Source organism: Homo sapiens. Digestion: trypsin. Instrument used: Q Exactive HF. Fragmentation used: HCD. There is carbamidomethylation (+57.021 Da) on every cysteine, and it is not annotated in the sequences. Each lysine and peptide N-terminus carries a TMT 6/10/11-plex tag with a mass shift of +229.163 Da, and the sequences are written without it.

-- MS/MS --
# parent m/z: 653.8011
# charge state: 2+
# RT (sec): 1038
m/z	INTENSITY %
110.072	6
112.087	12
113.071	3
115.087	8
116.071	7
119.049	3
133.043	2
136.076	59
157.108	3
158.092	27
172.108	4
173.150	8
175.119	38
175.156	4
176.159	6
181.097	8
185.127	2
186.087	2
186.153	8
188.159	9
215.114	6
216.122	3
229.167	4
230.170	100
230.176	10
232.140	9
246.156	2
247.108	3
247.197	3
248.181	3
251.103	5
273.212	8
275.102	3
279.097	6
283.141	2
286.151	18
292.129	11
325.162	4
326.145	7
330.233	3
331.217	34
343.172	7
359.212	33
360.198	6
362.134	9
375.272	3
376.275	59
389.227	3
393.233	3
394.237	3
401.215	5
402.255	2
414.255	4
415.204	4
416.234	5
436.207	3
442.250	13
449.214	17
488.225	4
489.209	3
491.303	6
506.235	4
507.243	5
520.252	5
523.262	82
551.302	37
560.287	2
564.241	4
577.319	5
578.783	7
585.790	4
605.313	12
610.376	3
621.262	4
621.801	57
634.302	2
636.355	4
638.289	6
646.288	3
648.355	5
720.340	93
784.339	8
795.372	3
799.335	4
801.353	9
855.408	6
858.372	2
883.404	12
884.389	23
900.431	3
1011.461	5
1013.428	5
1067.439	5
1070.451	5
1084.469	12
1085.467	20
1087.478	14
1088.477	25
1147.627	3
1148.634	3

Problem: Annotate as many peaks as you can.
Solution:
175.119 y1+ +R
232.140 y2+ +G
360.198 y3+ +Q
523.262 y4+ +Y
638.289 y5+ +D
801.353 y6+ +Y
359.212 b1+ +E
784.339 b4+ +M[Oxidation]YD
157.108 y1-H2O+
158.092 y1-NH3+
215.114 y2-NH3+
343.172 y3-NH3+
506.235 y4-NH3+
621.262 y5-NH3+
884.389 y7-CH4SO+
442.250 b2-CH4SO+
605.313 b3-CH4SO+
720.340 b4-CH4SO+
883.404 b5-CH4SO+
1011.461 b6-CH4SO+
331.217 a1+
621.801 p-CH4SO++
112.087 imm. R-NH3
136.076 imm. Y
230.170 intact tag

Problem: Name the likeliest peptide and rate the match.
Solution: EM[Oxidation]YDYQGR (prob. 99%)

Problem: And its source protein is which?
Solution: Pre-mRNA-processing factor 17 (CDC40, O60508), residues 245 to 252.